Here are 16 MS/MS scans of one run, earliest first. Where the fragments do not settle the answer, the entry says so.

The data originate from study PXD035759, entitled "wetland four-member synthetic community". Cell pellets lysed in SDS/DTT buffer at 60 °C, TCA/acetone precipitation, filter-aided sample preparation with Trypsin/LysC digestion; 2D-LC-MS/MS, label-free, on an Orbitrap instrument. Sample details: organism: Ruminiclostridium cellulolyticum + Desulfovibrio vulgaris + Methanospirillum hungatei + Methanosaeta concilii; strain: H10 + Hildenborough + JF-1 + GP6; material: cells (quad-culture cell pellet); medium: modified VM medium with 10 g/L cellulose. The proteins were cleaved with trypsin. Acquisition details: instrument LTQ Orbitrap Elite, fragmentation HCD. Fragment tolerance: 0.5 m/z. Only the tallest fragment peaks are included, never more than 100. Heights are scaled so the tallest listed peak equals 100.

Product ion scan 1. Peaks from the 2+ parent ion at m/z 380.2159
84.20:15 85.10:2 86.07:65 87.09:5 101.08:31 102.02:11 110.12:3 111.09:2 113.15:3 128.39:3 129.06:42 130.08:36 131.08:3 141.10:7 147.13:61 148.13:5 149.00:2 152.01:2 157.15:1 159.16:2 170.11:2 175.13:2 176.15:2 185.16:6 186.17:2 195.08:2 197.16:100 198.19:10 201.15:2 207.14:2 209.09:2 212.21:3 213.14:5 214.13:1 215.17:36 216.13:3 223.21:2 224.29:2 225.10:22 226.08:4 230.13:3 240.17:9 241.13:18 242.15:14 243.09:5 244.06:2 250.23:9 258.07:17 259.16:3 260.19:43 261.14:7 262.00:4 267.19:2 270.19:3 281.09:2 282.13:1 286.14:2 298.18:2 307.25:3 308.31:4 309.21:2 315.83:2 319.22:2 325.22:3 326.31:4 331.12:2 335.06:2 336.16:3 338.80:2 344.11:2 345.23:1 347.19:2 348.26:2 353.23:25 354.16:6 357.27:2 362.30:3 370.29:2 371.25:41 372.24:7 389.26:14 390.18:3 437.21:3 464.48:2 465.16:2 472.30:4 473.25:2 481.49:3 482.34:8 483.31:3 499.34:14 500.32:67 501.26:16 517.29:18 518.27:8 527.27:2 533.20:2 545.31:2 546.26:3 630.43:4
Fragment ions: y1 (147.13) | y2 (260.19) | y6 (630.43) | b5 (500.32) | y1-H2O (129.06) | b2-H2O (241.13) | a3 (344.11) | prec-H2O^2 (371.25) | immonium L/I (86.07)
Candidate: EEIAGLK (confidence 35%)
Observed mass: 758.417 Da

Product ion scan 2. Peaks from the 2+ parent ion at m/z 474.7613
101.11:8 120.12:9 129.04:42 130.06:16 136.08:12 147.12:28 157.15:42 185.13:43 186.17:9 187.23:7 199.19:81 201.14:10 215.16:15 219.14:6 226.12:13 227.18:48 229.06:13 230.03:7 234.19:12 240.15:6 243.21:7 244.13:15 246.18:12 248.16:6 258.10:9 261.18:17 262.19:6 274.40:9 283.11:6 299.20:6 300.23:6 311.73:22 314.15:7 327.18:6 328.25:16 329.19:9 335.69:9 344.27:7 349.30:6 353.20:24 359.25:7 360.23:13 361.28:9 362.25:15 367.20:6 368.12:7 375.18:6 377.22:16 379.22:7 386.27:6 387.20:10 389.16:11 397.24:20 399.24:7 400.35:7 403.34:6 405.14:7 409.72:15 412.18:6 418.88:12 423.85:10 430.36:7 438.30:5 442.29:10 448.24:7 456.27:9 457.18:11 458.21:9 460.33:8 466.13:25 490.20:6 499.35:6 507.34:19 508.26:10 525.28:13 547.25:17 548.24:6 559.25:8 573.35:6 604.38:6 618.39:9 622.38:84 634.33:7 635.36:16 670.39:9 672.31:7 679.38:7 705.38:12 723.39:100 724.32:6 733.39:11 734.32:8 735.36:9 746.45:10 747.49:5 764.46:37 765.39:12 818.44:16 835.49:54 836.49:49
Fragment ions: y1 (147.12) | y2 (261.18) | y3 (360.23) | y4 (507.34) | y5 (635.36) | y6 (764.46) | y7 (835.49) | b2 (185.13) | b3 (314.15) | b4 (442.29) | y1-H2O (129.04) | y2-H2O (243.21) | y2-NH3 (244.13) | y5-NH3 (618.39) | y6-H2O (746.45) | y7-NH3 (818.44) | b6-H2O (670.39) | a2 (157.15) | immonium F (120.12) | y6-H2O 13C (747.49) | y6 13C (765.39)
Candidate: IAEQFVNK (confidence 99%)
Mods: none
Matched intensity: 28%
Observed mass: 947.508 Da
Order not fixed by the main ion series: none

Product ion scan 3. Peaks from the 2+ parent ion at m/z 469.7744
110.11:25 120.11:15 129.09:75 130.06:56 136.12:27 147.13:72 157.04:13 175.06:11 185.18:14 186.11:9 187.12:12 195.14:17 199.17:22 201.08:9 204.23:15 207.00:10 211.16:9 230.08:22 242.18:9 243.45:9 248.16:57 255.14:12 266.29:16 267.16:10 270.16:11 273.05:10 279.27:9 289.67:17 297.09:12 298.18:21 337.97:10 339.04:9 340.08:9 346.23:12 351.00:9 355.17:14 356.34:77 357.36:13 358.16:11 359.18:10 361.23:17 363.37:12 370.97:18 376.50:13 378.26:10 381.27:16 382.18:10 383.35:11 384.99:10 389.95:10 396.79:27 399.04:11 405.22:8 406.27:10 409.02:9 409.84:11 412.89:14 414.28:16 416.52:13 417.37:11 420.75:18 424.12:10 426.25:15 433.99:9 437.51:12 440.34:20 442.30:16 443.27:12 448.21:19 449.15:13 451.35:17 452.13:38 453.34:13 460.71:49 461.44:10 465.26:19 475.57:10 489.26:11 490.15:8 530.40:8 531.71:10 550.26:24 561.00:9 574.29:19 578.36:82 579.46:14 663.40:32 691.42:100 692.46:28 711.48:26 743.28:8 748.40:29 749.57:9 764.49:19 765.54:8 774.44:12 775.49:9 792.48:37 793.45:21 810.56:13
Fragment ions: no assignments
Candidate: unknown
Observed mass: 937.534 Da

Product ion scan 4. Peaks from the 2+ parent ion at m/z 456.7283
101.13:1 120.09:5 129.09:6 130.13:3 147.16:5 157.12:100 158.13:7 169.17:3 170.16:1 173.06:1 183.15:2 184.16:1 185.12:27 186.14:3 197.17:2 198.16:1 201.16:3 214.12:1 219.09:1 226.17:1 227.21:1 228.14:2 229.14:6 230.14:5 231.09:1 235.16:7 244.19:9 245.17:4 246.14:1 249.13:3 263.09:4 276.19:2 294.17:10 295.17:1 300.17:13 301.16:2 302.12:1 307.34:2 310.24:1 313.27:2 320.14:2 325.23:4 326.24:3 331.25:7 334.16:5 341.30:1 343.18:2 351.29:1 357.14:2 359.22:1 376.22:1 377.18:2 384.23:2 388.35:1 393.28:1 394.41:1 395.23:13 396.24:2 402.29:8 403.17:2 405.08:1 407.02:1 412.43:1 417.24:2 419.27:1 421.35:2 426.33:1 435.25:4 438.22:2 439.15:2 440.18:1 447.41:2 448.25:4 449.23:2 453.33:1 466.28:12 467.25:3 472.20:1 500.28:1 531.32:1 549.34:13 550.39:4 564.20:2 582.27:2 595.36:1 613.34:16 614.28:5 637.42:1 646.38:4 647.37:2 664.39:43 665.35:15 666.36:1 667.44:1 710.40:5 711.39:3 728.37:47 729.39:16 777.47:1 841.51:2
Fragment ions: y1 (147.16) | y4 (466.28) | y5 (613.34) | y7 (841.51) | y7^2 (421.35) | b3 (300.17) | b6 (665.35) | y1-H2O (129.09) | immonium F (120.09) | y4 13C (467.25) | y5 13C (614.28) | b6 13C (666.36)
Candidate: AVEM(+15.99)FATK (confidence 55%)
Observed mass: 911.442 Da

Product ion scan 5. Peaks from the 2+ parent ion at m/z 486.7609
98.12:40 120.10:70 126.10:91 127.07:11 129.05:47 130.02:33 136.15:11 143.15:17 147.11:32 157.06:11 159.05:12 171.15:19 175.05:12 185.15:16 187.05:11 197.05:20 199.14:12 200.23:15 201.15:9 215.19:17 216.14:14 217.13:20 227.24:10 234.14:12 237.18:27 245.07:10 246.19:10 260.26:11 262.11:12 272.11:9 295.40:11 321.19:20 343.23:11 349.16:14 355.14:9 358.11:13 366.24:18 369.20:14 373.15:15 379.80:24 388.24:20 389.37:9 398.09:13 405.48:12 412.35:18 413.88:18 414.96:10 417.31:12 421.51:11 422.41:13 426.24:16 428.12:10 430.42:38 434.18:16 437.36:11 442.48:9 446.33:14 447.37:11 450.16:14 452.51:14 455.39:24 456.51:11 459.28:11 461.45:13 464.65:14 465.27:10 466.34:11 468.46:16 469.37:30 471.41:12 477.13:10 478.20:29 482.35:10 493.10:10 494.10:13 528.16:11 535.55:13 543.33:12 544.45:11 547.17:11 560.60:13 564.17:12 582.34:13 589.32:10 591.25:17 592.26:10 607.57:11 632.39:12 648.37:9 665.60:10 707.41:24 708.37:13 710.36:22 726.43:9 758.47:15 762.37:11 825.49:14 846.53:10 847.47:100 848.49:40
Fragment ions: no assignments
Candidate: unknown
Observed mass: 971.507 Da

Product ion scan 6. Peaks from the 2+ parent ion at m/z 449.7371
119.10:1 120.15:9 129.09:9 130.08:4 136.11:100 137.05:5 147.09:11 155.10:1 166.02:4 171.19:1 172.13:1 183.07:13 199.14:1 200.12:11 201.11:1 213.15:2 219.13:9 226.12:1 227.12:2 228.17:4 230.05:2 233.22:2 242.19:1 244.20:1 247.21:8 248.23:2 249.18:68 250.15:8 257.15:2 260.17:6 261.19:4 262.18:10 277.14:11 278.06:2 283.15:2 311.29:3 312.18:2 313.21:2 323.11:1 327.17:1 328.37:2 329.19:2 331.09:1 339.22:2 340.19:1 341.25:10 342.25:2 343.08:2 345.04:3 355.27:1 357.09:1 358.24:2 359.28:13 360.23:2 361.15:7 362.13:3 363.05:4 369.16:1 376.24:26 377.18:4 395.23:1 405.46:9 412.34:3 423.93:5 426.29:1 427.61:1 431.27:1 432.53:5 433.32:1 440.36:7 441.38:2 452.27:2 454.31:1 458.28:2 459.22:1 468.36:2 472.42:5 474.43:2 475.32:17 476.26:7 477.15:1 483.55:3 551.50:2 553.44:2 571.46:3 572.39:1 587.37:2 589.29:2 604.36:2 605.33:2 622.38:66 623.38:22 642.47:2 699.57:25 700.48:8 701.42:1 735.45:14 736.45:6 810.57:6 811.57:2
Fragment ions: y1 (147.09) | y2 (262.18) | y3 (376.24) | y4 (475.32) | y5 (622.38) | y6 (735.45) | b2 (277.14) | y1-H2O (129.09) | y3-H2O (358.24) | y5-NH3 (605.33) | a2 (249.18) | y3-NH3 or y6-H2O^2 (359.28) | immonium F (120.15) | y3 13C (377.18) | y4 13C (476.26) | y5 13C (623.38) | y6 13C (736.45)
Candidate: YLFVNDK (confidence 95%)
Mods: none
Matched intensity: 45%
Observed mass: 897.460 Da
Order not fixed by the main ion series: none

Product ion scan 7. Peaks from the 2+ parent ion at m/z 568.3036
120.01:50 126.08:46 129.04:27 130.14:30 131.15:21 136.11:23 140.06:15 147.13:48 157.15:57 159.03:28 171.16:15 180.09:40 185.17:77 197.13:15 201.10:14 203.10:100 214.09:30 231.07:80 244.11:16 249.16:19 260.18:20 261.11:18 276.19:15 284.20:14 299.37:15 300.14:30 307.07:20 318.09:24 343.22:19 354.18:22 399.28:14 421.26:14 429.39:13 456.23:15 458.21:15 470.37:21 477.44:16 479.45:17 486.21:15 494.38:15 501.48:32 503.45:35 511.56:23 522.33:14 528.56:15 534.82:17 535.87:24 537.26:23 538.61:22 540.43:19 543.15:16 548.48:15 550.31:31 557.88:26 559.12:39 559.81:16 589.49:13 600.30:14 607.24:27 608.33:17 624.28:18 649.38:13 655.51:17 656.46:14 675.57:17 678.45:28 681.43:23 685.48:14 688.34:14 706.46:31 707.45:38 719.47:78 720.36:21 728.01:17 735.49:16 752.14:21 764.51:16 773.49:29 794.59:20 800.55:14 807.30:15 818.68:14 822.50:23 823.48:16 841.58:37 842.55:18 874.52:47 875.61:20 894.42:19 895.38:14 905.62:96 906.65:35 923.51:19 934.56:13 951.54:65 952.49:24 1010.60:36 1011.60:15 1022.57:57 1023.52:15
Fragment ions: y1 (147.13) | y2 (260.18) | y4 (537.26) | y6 (707.45) | y7 (822.50) | y8 (951.54) | y9 (1022.57) | b2 (185.17) | b5 (486.21) | a2 (157.15) | prec-H2O^2 (559.12) | immonium Y (136.11) | y8 13C (952.49) | y9 13C (1023.52)
Candidate: IAEDGINYLK (confidence 95%)
Mods: none
Matched intensity: 20%
Observed mass: 1134.593 Da
Order not fixed by the main ion series: N7-Y8

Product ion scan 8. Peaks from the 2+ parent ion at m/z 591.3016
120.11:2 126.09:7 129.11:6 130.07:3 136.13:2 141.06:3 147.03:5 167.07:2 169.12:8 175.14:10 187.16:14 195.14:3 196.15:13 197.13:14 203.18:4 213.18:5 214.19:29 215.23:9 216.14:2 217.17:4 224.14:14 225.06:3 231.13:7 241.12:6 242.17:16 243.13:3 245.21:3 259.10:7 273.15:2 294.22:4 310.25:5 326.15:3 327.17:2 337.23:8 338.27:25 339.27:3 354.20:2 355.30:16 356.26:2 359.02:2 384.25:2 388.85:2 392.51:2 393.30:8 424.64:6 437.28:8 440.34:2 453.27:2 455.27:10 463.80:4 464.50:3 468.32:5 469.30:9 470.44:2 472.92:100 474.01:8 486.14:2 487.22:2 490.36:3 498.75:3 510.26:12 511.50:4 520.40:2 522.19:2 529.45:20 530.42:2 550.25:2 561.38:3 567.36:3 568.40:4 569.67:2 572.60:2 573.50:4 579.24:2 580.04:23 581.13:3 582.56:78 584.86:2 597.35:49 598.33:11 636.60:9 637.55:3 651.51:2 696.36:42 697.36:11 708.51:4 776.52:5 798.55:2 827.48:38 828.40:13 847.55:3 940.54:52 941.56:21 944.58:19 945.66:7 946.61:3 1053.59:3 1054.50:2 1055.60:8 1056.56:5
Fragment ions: y1 (175.14) | y3 (453.27) | y4 (510.26) | y5 (597.35) | y6 (696.36) | y7 (827.48) | y8 (940.54) | y9 (1053.59) | b2 (242.17) | b3 (355.30) | y2-NH3 (273.15) | b2-H2O (224.14) | b3-H2O (337.23) | b3-NH3 (338.27) | b4-H2O (468.32) | b4-NH3 (469.30) | b5-H2O (567.36) | b5-NH3 (568.40) | a2 (214.19) | prec-H2O^2 (582.56) | immonium Y (136.13) | b3 13C (356.26) | b4-NH3 13C (470.44) | y5 13C (598.33) | y6 13C (697.36) | y7 13C (828.40) | y8 13C (941.56) | y9 13C (1054.50)
Candidate: QLLMVSGYDR (confidence 99%)
Mods: none
Matched intensity: 51%
Observed mass: 1180.589 Da
Order not fixed by the main ion series: Y8-D9

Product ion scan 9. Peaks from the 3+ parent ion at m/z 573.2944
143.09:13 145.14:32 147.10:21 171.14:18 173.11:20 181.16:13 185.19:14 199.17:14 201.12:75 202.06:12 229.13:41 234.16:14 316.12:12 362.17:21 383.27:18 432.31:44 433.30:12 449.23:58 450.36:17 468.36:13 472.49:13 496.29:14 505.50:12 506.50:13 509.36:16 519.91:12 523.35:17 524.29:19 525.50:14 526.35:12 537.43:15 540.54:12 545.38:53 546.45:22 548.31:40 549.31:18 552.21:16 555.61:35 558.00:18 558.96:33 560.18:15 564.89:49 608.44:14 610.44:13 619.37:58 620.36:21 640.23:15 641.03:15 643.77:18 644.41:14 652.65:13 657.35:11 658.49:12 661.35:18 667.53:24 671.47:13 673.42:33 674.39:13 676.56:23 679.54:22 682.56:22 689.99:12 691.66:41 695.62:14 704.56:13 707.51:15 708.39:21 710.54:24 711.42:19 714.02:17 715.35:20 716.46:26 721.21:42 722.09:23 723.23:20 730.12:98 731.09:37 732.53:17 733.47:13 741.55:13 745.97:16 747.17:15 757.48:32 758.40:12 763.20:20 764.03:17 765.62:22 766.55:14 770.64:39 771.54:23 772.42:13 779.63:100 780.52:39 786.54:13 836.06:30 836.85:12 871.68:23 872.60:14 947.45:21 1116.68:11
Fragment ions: no assignments
Candidate: no reliable match
Observed mass: 1716.861 Da

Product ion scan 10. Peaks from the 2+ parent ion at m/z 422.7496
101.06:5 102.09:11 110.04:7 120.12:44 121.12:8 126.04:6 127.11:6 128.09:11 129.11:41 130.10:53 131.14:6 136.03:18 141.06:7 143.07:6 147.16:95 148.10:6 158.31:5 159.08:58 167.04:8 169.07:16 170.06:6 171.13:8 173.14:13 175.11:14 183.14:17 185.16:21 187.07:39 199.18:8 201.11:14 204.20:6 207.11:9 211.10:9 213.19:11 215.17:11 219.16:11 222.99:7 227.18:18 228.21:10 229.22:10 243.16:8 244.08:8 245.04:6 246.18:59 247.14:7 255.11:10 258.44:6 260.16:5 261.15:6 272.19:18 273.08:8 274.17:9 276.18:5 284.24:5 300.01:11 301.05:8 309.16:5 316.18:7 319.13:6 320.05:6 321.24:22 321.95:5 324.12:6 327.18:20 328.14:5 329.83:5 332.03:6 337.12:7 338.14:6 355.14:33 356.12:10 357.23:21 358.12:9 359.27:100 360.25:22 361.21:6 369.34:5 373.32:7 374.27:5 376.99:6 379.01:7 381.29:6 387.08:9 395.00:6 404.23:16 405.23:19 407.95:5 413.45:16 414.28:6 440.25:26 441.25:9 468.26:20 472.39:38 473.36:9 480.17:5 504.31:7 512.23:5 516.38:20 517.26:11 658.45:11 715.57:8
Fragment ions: y1 (147.16) | y2 (246.18) | y3 (359.27) | y4 (472.39) | y5 (658.45) | b2 (187.07) | y1-H2O (129.11) | y1-NH3 (130.10) | b2-H2O (169.07) | b3-H2O (355.14) | b4-H2O (468.26) | a1 (102.09) | b3-H2O 13C (356.12) | y3 13C (360.25) | y4 13C (473.36)
Candidate: EGWILVK (confidence 95%)
Mods: none
Matched intensity: 39%
Observed mass: 843.485 Da
Order not fixed by the main ion series: E1-G2

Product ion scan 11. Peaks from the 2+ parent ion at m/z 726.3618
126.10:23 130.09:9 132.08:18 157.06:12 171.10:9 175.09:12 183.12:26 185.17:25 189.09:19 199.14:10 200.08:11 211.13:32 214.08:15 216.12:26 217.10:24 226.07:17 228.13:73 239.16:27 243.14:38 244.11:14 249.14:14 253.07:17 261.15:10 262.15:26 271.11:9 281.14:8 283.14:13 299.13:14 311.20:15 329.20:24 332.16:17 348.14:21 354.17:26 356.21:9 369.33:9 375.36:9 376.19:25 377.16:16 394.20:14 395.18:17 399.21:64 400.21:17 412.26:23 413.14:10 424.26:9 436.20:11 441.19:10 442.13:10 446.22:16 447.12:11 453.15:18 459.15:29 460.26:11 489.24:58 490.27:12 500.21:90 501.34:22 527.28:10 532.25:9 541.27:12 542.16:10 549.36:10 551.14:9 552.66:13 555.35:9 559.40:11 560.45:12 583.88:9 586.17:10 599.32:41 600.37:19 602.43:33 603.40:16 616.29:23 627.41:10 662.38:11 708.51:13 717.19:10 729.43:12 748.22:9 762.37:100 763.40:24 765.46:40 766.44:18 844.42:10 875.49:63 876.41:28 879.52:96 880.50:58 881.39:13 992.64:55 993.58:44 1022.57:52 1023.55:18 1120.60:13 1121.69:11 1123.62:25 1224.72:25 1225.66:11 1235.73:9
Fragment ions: no assignments
Candidate: none found
Observed mass: 1450.709 Da

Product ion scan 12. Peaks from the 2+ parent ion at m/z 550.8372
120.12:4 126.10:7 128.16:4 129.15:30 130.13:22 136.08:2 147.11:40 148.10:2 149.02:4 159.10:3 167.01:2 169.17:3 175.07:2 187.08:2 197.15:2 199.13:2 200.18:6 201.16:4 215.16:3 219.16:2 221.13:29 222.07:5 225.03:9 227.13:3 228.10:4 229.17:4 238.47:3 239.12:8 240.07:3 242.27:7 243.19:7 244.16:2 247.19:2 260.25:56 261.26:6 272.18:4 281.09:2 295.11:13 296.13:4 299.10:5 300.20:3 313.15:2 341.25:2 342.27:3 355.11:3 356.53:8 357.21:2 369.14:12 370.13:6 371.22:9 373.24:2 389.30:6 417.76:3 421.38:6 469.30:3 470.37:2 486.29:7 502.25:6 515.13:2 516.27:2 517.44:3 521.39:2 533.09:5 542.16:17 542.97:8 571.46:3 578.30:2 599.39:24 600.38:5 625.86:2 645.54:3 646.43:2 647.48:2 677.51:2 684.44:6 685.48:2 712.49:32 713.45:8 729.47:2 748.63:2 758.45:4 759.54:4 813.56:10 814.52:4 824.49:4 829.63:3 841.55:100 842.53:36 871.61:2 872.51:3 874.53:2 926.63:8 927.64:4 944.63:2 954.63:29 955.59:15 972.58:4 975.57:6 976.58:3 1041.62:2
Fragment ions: y1 (147.11) | y2 (260.25) | y6 (759.54) | y7 (872.51) | b2 (229.17) | b3 (342.27) | b4 (470.37) | b5 (599.39) | b6 (713.45) | b7 (841.55) | b8 (954.63) | y1-H2O (129.15) | y2-H2O (242.27) | b7-NH3 (824.49) | a7 (813.56) | a8 (926.63) | y3-NH3 or y6-H2O^2 (371.22) | prec-H2O^2 (542.16) | b5 13C (600.38) | b7 13C (842.53) | b8 13C (955.59)
Candidate: DILKENKLK (confidence 70%)
Observed mass: 1099.660 Da

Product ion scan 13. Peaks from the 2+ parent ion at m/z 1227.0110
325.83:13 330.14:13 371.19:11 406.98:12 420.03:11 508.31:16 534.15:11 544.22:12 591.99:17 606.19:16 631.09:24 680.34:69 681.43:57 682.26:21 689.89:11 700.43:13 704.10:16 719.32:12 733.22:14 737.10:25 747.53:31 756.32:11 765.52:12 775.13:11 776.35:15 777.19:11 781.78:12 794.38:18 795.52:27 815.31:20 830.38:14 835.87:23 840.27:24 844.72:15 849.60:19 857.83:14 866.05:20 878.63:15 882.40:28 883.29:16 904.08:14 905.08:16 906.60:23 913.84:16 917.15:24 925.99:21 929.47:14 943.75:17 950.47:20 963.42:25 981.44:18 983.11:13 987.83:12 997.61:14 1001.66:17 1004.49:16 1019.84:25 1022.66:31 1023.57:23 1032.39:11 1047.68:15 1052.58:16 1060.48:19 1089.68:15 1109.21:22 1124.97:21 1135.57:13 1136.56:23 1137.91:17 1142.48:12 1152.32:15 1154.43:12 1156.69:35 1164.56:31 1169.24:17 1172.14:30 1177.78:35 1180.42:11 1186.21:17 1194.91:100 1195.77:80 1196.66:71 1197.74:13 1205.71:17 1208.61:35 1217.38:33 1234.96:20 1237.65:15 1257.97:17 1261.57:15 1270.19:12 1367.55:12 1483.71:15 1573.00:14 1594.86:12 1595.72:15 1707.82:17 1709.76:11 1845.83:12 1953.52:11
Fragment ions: no assignments
Candidate: not identified
Observed mass: 2452.007 Da

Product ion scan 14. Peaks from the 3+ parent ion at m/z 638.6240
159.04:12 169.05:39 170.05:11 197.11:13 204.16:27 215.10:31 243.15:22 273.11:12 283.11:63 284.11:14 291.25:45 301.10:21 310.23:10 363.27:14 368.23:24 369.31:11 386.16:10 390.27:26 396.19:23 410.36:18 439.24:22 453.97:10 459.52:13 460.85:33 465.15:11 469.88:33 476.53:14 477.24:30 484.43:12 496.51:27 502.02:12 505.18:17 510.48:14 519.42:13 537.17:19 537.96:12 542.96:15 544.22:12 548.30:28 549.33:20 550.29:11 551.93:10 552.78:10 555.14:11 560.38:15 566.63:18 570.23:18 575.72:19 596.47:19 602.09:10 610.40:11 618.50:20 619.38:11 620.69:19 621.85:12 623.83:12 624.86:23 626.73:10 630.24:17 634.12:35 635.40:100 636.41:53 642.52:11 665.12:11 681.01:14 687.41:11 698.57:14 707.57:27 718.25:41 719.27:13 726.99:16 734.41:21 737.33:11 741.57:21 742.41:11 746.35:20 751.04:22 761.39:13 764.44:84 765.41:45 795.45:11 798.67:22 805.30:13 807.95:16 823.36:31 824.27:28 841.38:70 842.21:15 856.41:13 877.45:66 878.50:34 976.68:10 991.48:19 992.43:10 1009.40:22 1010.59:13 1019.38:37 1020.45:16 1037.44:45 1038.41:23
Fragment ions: no assignments
Candidate: none found
Observed mass: 1912.850 Da

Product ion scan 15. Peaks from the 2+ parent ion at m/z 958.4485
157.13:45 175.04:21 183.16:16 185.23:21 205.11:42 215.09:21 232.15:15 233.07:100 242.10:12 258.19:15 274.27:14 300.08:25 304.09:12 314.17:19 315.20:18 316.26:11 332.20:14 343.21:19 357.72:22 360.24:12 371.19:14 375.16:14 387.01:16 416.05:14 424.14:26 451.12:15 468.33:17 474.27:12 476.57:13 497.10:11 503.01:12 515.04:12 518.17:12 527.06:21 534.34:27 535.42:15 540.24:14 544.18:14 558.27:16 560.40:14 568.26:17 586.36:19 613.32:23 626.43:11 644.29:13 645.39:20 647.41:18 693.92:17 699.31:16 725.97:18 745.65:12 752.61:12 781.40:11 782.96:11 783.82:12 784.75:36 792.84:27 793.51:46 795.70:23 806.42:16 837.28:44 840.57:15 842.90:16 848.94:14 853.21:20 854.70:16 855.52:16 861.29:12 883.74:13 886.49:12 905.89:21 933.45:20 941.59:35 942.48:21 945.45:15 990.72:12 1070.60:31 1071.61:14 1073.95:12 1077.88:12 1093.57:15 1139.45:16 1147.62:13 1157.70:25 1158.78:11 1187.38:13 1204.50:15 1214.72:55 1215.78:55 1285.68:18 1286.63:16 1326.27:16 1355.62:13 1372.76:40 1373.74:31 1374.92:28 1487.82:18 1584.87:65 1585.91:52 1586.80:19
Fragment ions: no assignments
Candidate: unassigned
Observed mass: 1914.882 Da

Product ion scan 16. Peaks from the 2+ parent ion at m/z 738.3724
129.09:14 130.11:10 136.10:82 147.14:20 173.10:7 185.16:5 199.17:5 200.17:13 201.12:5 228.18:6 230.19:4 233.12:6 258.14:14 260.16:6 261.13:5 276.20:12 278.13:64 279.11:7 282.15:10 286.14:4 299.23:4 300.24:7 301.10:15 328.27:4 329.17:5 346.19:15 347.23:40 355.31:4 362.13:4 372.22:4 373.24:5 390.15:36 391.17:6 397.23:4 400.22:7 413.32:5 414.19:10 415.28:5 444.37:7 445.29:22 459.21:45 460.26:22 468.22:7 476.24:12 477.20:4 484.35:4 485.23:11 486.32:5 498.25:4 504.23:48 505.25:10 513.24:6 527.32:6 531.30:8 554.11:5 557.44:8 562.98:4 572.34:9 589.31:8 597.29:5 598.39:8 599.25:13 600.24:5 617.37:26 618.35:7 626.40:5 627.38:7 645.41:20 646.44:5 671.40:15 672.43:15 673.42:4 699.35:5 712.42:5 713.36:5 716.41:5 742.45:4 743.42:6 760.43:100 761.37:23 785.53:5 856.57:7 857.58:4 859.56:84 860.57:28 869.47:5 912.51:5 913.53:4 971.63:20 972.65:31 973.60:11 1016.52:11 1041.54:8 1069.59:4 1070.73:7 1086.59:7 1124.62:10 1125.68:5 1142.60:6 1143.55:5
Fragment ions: no assignments
Candidate: no peptide assigned
Observed mass: 1474.730 Da